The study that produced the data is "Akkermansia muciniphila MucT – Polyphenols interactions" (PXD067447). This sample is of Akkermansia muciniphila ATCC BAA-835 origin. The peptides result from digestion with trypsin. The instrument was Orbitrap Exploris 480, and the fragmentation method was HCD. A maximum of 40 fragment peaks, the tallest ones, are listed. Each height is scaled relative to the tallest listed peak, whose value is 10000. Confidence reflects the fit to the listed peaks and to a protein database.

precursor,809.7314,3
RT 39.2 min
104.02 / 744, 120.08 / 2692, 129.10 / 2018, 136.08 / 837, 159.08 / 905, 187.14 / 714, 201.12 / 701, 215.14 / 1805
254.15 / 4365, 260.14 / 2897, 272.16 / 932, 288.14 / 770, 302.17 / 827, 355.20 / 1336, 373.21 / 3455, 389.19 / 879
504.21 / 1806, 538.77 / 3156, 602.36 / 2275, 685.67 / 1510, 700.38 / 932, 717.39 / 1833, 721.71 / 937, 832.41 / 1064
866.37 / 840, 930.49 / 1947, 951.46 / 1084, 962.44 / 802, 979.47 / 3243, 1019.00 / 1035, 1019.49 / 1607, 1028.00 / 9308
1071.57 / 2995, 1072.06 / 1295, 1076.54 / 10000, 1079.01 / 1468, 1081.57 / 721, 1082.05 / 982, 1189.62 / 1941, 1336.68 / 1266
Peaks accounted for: y5 (602.36); y6 +D (717.39); y7 +D (832.41); y9 +PF (1076.54); y9++ (538.77); y10 +L (1189.62); y11 +F (1336.68); y18++ (1028.00); b2 +AS (159.08); b3 +L (272.16); b4 +T (373.21); y1-H2O (129.10); y8-NH3 (962.44); y18-H2O++ (1019.00); y18-NH3++ (1019.49); b3-H2O (254.15); b4-H2O (355.20); int LT-CO (187.14); int SL (201.12); int LT (215.14); int SLT (302.17); int PGSFD (504.21); Imm-F (120.08)
Best match: ASLTPGSFDNTFLPFDDGIREK
Match confidence: 90%
Intensity explained: 70% | Bonds covered: 9 of 21 | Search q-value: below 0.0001 | Species: Akkermansia muciniphila | Residues the ladder does not order: A1-S2, P5-T11, P14-F15, G18-K22